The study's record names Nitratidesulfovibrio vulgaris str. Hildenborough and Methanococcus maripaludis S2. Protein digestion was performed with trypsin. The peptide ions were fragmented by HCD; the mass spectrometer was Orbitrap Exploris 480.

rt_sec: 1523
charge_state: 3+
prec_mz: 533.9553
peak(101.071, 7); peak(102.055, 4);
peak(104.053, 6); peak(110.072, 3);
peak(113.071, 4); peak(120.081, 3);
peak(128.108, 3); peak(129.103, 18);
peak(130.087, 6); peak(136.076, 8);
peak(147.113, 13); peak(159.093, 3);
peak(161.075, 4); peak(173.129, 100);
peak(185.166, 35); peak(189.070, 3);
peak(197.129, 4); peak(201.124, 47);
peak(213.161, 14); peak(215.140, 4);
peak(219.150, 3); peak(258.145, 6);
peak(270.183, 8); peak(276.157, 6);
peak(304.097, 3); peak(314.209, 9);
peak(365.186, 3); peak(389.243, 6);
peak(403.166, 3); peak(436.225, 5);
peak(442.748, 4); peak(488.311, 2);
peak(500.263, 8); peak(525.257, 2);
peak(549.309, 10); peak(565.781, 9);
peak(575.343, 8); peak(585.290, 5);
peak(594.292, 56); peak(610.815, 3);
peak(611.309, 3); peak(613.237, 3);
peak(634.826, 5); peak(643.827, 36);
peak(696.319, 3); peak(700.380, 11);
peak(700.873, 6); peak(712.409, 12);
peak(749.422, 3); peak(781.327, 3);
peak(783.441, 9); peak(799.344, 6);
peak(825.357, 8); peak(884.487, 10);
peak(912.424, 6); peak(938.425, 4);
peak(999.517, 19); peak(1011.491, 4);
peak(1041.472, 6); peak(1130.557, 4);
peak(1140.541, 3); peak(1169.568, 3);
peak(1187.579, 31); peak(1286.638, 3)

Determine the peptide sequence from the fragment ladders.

The precursor appears at m/z 533.9553 with charge 3+; its neutral mass is 1598.844 Da.

Reading from the C-terminal end, the y series starts at water plus a proton (19.018):
y1 147.113: +128.095 = K
y2 276.157: +129.044 = E
y3 389.243: +113.086 = L/I
y4 488.311: +99.068 = V
y5 575.343: +87.032 = S
y6 712.409: +137.066 = H
y7 783.441: +71.032 = A
y8 884.487: +101.046 = T
y9 999.517: +115.030 = D
y10 1130.557: +131.040 = M
y11 1187.579: +57.022 = G
y12 1286.638: +99.059 = V
Remainder from the last y ion to MH+: 313.21 = a gap, not read here

b series read N-terminus first; origin at a proton (1.007):
b2 201.124: +200.117 = maybe L/I + S, or T + V; order not shown
b3 314.209: +113.085 = L/I

So far the sequence reads (200.117 Da)LVGMDTAHSVLEK, with masses in place of the unread parts. Leu and Ile weigh the same, so both are written L.

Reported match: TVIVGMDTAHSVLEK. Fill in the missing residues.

200.117 Da is TV, whose residues add up to 200.116.
Peptide mass: 1598.834 Da (calculated).

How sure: 0.99
Annotated peaks: 147.113 y1, 276.157 y2, 389.243 y3, 488.311 y4, 575.343 y5, 712.409 y6, 783.441 y7, 884.487 y8, 442.748 y8++, 999.517 y9, 500.263 y9++, 1130.557 y10, 565.781 y10++, 1187.579 y11, 594.292 y11++, 1286.638 y12, 643.827 y12++, 201.124 b2, 314.209 b3, 129.103 y1-H2O, 130.087 y1-NH3, 258.145 y2-H2O, 1169.568 y11-H2O, 585.290 y11-H2O++, 634.826 y12-H2O++, 173.129 a2, 161.075 int. GM-CO, 185.166 int. VI-CO, 189.070 int. GM, 213.161 int. VI, 270.183 int. IVG, 304.097 int. GMD, 403.166 int. VGMD, 102.055 E immonium, 104.053 M immonium, 110.072 H immonium